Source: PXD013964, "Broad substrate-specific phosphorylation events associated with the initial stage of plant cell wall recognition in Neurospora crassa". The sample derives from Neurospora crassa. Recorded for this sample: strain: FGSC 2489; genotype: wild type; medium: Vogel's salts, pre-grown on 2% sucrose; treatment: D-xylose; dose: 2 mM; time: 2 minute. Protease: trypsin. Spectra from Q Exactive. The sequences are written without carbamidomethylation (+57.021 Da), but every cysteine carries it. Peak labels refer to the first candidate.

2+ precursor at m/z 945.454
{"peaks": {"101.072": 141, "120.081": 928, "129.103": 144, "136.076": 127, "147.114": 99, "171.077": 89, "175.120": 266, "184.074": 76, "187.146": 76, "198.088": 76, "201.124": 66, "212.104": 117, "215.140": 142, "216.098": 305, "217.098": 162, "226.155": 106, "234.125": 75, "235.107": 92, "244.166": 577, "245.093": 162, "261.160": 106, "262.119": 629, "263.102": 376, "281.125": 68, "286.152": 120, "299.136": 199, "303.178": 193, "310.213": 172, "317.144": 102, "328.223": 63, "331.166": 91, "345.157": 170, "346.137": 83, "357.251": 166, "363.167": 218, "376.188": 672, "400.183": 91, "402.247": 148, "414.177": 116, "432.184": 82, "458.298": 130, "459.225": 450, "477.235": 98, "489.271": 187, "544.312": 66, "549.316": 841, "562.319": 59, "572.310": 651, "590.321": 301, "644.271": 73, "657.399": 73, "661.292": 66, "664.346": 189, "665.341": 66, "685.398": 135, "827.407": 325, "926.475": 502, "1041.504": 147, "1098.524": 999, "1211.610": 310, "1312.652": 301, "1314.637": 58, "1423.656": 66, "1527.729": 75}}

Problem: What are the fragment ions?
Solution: 175.120 (y(1)), 303.178 (y(2)), 402.247 (y(3)), 549.316 (y(4)), 664.346 (y(5)), 827.407 (y(6)), 926.475 (y(7)), 1041.504 (y(8)), 1098.524 (y(9)), 1211.610 (y(10)), 1312.652 (y(11)), 262.119 (b(2)), 363.167 (b(3)), 286.152 (y(2)-NH3), 245.093 (b(2)-NH3), 345.157 (b(3)-H2O), 346.137 (b(3)-NH3), 432.184 (b(4)-H2O), 661.292 (b(6)-H2O), 234.125 (a(2)), 187.146 (internal TI-CO), 198.088 (internal NT-H2O), 215.140 (internal TI), 216.098 (internal NT), 235.107 (internal DF-CO), 263.102 (internal DF), 299.136 (internal TSQ-H2O), 317.144 (internal TSQ), 101.072 (imm Q), 120.081 (imm F), 136.076 (imm Y)

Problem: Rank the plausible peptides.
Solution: FNTSQTIGDVYDFVQR (prob. 99%)

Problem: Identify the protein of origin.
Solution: SEP-domain-containing protein (NCU01100, Q1K877), residues 373 to 388.

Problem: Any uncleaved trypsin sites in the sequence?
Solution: No site was missed.